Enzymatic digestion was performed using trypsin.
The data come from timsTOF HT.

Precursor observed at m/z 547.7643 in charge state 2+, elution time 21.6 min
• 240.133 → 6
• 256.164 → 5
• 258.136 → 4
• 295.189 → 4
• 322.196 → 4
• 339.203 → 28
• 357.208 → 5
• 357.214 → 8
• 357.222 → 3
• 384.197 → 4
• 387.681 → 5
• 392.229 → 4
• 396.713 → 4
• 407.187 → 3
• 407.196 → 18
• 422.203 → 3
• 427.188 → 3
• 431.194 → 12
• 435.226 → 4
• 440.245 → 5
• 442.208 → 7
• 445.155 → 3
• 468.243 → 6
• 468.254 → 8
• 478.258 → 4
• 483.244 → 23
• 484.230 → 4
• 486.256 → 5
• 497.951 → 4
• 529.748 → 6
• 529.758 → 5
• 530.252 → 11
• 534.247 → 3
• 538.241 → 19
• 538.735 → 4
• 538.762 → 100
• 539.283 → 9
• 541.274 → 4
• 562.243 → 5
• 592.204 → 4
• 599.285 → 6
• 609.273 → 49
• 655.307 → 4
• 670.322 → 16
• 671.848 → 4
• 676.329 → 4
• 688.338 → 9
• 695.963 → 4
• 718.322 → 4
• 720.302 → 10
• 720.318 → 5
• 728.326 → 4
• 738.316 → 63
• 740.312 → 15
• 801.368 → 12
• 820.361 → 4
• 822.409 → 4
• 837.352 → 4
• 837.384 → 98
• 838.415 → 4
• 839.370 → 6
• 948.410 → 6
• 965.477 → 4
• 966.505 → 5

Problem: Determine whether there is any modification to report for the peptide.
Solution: Modifications to report: none.

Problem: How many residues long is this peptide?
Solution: It contains 9 residues.

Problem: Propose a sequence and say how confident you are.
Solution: EKVEAMMEK - 0.99

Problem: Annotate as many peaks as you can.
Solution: 407.196 y(3) | 538.241 y(4) | 609.273 y(5) | 738.316 y(6) | 837.384 y(7) | 965.477 y(8) | 483.244 y(8)++ | 357.214 b(3) | 486.256 b(4) | 688.338 b(6) | 948.410 b(8) | 720.302 y(6)-H2O | 820.361 y(7)-NH3 | 240.133 b(2)-H2O | 339.203 b(3)-H2O | 468.243 b(4)-H2O | 539.283 b(5)-H2O | 670.322 b(6)-H2O | 801.368 b(7)-H2O | 538.762 prec-H2O++ | 431.194 int(VEAM)

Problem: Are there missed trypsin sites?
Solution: 1, namely after K2.

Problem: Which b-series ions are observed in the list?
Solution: b3, b4, b6 and b8.

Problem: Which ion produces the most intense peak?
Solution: The peak at m/z 538.762 comes from prec-H2O++, that is, the whole peptide after loss of water.

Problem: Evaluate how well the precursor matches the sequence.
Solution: m/z (calc) = 547.7647; error = -0.7 ppm.